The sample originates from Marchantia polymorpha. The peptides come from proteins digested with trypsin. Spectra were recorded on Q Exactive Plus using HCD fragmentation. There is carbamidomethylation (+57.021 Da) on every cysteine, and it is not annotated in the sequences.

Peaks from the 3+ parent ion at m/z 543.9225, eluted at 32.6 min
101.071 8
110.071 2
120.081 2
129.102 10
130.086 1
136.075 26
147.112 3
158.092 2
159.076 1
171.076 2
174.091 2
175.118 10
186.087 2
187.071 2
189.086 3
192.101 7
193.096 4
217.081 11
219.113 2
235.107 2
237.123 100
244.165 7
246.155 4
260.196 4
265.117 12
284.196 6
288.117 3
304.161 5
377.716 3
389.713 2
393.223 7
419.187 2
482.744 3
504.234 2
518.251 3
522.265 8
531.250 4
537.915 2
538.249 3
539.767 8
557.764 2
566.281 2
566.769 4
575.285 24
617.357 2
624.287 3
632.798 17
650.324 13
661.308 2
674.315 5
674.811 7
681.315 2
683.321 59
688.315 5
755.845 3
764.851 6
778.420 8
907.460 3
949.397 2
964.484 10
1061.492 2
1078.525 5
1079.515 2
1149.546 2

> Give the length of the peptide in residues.
Length: 14 residues.

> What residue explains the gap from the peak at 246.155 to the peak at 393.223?
Taking the difference yields 147.068, in agreement with phenylalanine (F), residue mass 147.068.

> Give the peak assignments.
175.118 y1 +R; 246.155 y2 +A; 393.223 y3 +F; 522.265 y4 +E; 650.324 y5 +Q; 778.420 y6 +K; 389.713 y6^2; 907.460 y7 +E; 964.484 y8 +G; 482.744 y8^2; 1078.525 y9 +N; 539.767 y9^2; 575.285 y10^2 +A; 632.798 y11^2 +D; 683.321 y12^2 +T; 764.851 y13^2 +Y; 265.117 b2 +TY; 158.092 y1-17; 1061.492 y9-17; 531.250 y9-17^2; 566.281 y10-18^2; 566.769 y10-17^2; 624.287 y11-17^2; 674.315 y12-18^2; 674.811 y12-17^2; 755.845 y13-18^2; 237.123 a2; 537.915 parent-18^3; 538.249 parent-17^3; 159.076 internal DA-28; 186.087 internal AN; 187.071 internal DA; 189.086 internal TD-28; 217.081 internal TD; 219.113 internal FA; 288.117 internal TDA; 101.071 imm(Q); 120.081 imm(F); 136.075 imm(Y)

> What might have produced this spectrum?
TYTDANGEKQEFAR
Est. probability: 99%
Likely interfering peptide: RPYEGGSSDYVDER [z=3] - 304.161 y2; 419.187 y3; 518.251 y4; 681.315 y5; 949.397 b9